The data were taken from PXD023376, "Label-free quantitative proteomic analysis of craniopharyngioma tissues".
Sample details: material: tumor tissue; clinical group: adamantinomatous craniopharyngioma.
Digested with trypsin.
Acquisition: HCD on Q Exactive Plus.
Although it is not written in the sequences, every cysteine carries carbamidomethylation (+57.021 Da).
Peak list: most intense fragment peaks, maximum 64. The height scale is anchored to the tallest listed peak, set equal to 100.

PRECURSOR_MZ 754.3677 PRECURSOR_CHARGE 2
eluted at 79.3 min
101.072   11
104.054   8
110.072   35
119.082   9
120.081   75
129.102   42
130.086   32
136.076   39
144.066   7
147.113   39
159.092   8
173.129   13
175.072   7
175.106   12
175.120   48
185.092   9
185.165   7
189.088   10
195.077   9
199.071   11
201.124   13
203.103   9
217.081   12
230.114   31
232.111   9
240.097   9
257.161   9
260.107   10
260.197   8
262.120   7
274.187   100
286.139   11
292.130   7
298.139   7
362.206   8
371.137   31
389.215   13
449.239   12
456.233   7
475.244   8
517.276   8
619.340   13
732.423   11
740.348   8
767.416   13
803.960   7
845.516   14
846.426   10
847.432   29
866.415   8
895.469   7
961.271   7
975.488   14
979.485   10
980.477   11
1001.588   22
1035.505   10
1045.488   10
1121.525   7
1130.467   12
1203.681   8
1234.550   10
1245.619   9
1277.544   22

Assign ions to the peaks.
- y1+ +R, 175.120
- y2+ +V, 274.187
- y3+ +D, 389.215
- y4+ +Q, 517.276
- y6+ +HL, 767.416
- y7+ +Q, 895.469
- b2+ +(pyro)-QQ, 240.097
- b3+ +M, 371.137
- b10+, 1234.550
- y2-NH3+, 257.161
- immonium Q, 101.072
- immonium M, 104.054
- immonium H, 110.072

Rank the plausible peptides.
(pyro)-QQMLEQHLQDVR 0.99